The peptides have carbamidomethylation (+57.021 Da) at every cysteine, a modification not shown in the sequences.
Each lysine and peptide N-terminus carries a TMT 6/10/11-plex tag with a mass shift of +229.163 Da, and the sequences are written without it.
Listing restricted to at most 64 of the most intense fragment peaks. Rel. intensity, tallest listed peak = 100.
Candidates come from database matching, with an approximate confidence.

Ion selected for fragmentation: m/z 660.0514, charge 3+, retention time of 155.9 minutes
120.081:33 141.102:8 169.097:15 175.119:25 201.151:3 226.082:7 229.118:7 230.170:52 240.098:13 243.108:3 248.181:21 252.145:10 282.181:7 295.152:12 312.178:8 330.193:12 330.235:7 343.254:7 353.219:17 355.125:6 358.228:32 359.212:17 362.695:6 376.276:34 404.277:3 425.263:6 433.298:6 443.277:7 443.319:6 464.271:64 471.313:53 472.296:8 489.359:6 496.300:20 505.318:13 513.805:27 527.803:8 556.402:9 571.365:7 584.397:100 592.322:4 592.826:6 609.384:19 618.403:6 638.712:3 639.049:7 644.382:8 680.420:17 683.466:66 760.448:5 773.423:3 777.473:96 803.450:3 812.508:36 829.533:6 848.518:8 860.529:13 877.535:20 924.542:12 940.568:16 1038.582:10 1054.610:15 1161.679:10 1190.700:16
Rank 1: QLLVEQNFPAIAIHR - firm, 99%
Modified residues: only the fixed ones
Calculated mass: 1977.1363 Da
Mass error: -2.0 ppm
Explained intensity: 64%
Bonds covered: 14 of 14
Termini: one end was not made by the enzyme
Stretches of unproven order: none
Labelled peaks: 120.08 [F immonium]; 141.10 [internal PA-CO]; 169.10 [internal PA]; 175.12 [y1]; 229.12 [internal VE]; 230.17 [cleaved tag]; 243.11 [internal QN]; 282.18 [internal PAI]; 295.15 [y2-NH3]; 312.18 [y2]; 330.24 [a1]; 353.22 [internal PAIA]; 358.23 [b1]; 425.26 [y3]; 443.32 [a2]; 471.31 [b2]; 496.30 [y4]; 556.40 [a3]; 584.40 [b3]; 609.38 [y5]; 680.42 [y6]; 683.47 [b4]; 760.45 [y7-NH3]; 777.47 [y7]; 812.51 [b5]; 924.54 [y8]; 940.57 [b6]; 1038.58 [y9]; 1054.61 [b7]

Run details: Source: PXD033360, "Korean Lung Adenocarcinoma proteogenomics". This one is from Homo sapiens. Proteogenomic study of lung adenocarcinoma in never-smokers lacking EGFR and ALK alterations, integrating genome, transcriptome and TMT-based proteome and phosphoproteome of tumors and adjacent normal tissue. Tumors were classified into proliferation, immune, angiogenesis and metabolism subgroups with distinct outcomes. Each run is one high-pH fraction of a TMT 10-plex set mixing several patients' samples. Recorded for this sample: material: lung tissue; clinical group: never-smoker lung adenocarcinoma without EGFR or ALK alteration; extract: tryptic peptides, high-pH reversed-phase fraction, global proteome; fraction: 15. Proteins were subjected to digestion with trypsin. Fragmentation was carried out by HCD, with Q Exactive as the instrument.